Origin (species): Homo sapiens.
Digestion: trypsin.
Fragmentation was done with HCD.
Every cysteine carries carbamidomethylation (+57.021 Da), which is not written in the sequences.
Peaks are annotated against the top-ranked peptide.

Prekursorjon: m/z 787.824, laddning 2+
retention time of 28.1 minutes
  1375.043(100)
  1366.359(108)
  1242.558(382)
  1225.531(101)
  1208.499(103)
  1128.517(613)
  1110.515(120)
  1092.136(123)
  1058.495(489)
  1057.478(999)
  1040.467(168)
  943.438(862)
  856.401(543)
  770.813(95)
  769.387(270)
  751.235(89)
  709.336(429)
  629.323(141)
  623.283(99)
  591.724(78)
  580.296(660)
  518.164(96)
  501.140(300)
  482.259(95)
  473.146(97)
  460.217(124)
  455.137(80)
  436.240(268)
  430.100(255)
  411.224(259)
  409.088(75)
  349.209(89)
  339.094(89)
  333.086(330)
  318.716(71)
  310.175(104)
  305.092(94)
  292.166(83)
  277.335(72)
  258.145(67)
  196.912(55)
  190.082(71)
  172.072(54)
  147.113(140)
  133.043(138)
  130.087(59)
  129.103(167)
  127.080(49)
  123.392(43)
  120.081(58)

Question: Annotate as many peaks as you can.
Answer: 1057.48 = y10, 943.44 = y9, 580.30 = y6, 1128.52 = y11, 856.40 = y8, 709.34 = y7, 1242.56 = y12, 333.09 = b3, 501.14 = b5-NH3, 436.24 = y4, 430.10 = b4-NH3, 129.10 = y1-H2O, 147.11 = y1, 133.04 = immonium C(cam), 1110.52 = y11-H2O, 1225.53 = y12-NH3, 518.16 = b5, 305.09 = a3, 349.21 = y3, 130.09 = y1-NH3, 120.08 = immonium F

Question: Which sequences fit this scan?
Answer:
#1 N[Deamidated]GCNANSFEGSSTTK (99%)